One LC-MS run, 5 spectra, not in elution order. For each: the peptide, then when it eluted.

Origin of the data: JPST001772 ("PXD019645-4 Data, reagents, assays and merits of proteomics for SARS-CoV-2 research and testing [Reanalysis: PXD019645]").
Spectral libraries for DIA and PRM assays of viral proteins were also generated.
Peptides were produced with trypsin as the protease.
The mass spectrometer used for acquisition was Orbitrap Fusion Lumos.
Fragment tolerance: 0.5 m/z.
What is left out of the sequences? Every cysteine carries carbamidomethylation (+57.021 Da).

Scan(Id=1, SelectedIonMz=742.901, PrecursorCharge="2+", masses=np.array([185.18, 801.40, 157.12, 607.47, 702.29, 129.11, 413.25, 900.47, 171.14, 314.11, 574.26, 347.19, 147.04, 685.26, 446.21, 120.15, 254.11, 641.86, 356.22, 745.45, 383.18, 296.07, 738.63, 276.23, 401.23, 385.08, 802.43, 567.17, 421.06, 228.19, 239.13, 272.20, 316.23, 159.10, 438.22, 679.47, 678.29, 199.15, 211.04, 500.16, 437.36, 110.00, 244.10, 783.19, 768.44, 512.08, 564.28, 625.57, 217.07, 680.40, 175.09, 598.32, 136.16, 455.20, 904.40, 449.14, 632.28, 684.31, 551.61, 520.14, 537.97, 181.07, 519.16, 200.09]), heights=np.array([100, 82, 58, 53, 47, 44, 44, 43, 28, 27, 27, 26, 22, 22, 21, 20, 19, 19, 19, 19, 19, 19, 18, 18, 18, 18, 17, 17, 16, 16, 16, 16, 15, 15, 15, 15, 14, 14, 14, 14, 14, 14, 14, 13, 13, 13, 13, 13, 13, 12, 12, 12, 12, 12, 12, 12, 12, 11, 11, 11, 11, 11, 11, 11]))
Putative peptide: LASPSEVVQQVAEK
How sure: firm, 99%
Fragment matches:
ion	m/z
y1	147.04
y2	276.23
y3	347.19
y4	446.21
y5	574.26
y6	702.29
y7	801.40
y7++	401.23
y8	900.47
y11++	607.47
b2	185.18
b3	272.20
b7	684.31
y1-H2O	129.11
y6-NH3	685.26
b3-H2O	254.11
b5-H2O	438.22
b6-H2O	567.17
a2	157.12
a3	244.10
y7 M+1	802.43
Eluted at 10.5 min

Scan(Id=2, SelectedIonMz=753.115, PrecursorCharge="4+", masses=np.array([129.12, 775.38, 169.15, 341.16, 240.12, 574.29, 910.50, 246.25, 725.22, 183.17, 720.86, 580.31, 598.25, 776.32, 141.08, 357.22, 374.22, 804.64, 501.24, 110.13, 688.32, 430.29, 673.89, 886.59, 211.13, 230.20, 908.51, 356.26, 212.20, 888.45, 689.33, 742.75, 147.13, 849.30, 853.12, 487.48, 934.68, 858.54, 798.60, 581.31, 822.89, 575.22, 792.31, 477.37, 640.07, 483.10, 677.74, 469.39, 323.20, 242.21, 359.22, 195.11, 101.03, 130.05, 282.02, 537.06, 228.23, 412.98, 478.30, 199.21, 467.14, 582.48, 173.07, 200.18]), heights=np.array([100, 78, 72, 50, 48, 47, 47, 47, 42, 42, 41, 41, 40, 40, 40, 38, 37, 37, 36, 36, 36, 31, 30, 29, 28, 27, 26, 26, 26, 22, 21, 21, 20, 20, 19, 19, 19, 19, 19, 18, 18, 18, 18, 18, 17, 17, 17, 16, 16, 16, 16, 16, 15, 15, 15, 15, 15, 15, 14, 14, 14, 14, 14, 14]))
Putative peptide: IPAATKEPEEQTACHGPSGCLSNSLQVK
How sure: firm, 99%
Fragment matches:
ion	m/z
y1	147.13
y2	246.25
y3	374.22
y5	574.29
y6	688.32
y7	775.38
y8	888.45
y13++	673.89
y17++	908.51
b2	211.13
b9++	469.39
b11++	598.25
y1-H2O	129.12
a2	183.17
b7++ or y3-H2O	356.26
imm H	110.13
y5 M+1	575.22
y6 M+1	689.33
y7 M+1	776.32
Eluted at 7.2 min

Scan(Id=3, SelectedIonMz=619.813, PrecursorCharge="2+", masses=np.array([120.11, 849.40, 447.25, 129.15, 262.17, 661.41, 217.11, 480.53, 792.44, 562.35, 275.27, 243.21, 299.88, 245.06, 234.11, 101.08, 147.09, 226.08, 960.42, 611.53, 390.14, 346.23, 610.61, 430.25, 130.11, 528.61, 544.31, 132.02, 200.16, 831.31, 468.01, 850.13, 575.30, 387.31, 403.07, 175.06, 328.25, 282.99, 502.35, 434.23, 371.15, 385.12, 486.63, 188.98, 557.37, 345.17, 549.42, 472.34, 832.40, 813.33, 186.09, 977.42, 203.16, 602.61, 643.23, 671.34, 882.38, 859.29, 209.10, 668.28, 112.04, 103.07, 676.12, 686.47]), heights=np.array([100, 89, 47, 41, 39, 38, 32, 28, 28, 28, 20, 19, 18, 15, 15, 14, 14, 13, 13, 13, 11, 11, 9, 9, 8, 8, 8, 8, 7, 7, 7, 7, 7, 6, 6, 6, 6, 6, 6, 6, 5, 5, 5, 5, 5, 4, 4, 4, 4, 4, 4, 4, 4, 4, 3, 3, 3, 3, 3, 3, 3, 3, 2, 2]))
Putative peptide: FNQGMVDTAKK
How sure: firm, 99%
Fragment matches:
ion	m/z
y1	147.09
y2	275.27
y3	346.23
y5	562.35
y6	661.41
y7	792.44
y8	849.40
b2	262.17
b3	390.14
y1-H2O	129.15
y3-H2O	328.25
y5-H2O	544.31
y9-NH3	960.42
b2-NH3	245.06
a2	234.11
b4-NH3 or y4-NH3	430.25
b4 or y4	447.25
p-H2O++	610.61
Eluted at 4.5 min

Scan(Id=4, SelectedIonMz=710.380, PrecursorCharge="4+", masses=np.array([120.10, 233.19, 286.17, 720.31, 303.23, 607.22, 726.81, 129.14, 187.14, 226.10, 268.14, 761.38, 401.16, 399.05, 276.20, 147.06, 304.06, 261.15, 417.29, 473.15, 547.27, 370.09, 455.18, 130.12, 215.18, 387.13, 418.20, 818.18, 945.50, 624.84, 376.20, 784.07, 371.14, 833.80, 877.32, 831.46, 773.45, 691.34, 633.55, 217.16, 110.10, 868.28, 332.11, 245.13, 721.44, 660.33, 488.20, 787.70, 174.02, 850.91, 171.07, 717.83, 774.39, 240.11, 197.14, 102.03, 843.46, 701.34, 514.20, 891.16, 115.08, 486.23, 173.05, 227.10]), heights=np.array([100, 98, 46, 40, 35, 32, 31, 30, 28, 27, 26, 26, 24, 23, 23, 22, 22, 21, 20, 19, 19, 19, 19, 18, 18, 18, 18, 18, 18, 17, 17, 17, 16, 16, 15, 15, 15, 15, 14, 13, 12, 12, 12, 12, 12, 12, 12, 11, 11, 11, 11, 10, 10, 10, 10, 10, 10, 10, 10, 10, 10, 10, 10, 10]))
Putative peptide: ATLDFKPLHKPNGFITLPQLGNCEK
How sure: firm, 99%
Fragment matches:
ion	m/z
y1	147.06
y2	276.20
y5	607.22
y6	720.31
y8	945.50
y8++	473.15
b2	173.05
b3	286.17
b4	401.16
b7	773.45
b11++	624.84
b14++	784.07
b16++	891.16
y1-H2O	129.14
b3-H2O	268.14
imm H	110.10
imm F	120.10
y6 M+1	721.44
Eluted at 11.7 min

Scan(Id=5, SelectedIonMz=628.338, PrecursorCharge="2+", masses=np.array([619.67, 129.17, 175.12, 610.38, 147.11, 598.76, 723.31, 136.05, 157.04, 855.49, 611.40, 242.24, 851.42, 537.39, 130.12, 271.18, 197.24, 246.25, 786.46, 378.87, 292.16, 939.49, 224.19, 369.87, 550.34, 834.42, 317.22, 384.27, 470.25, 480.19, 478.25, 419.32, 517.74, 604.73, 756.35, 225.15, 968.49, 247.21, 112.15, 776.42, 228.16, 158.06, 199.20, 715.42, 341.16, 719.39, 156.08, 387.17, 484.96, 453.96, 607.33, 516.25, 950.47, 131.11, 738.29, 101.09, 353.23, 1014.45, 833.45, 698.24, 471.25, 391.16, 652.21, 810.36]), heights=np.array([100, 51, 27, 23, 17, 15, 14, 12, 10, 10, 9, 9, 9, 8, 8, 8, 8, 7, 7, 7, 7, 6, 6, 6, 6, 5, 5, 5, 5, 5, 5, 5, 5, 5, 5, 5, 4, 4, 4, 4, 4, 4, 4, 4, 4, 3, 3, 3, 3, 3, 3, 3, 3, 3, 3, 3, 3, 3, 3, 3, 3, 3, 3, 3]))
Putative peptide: KLYQADGYAVK
How sure: firm, 99%
Fragment matches:
ion	m/z
y1	147.11
y2	246.25
y3	317.22
y4	480.19
y5	537.39
y7	723.31
y8	851.42
y9	1014.45
b2	242.24
b6	719.39
b7	776.42
b8	939.49
y1-H2O	129.17
y2-H2O	228.16
y8-H2O	833.45
y8-NH3	834.42
b2-H2O	224.19
b3-H2O	387.17
b4-NH3	516.25
a1	101.09
p-H2O++	619.67
imm Y	136.05
Eluted at 5.5 min